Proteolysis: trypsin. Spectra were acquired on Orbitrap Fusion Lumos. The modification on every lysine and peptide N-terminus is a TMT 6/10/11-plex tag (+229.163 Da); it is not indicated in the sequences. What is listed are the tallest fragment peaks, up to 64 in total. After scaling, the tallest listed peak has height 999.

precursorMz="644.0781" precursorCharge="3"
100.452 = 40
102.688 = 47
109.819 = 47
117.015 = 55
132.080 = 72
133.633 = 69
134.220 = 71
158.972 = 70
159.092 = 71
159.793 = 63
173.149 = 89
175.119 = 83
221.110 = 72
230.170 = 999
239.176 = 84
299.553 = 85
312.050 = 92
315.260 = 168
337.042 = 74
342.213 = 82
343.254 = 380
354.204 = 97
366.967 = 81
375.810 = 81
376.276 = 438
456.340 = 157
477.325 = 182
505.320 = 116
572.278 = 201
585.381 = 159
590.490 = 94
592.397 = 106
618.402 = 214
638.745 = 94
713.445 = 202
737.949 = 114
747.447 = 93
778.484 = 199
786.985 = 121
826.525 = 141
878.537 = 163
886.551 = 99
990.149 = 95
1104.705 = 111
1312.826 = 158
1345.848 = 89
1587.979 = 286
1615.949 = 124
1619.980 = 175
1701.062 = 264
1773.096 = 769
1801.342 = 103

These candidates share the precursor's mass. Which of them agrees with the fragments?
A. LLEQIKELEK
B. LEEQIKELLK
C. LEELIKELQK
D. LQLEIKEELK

A, peptide LLEQIKELEK. b and y ions with a match: 15 for A, 3 for B, 3 for C and 10 for D.

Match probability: 0.99
Fragment matches:
376.276  y1 +K
505.320  y2 +E
618.402  y3 +L
747.447  y4 +E
1104.705  y5 +K
1345.848  y7 +QI
737.949  y8^2 +E
1587.979  y9 +L
343.254  b1 +L
456.340  b2 +L
585.381  b3 +E
713.445  b4 +Q
826.525  b5 +I
592.397  b6^2 +K
1312.826  b7 +E
315.260  a1
230.170  whole tag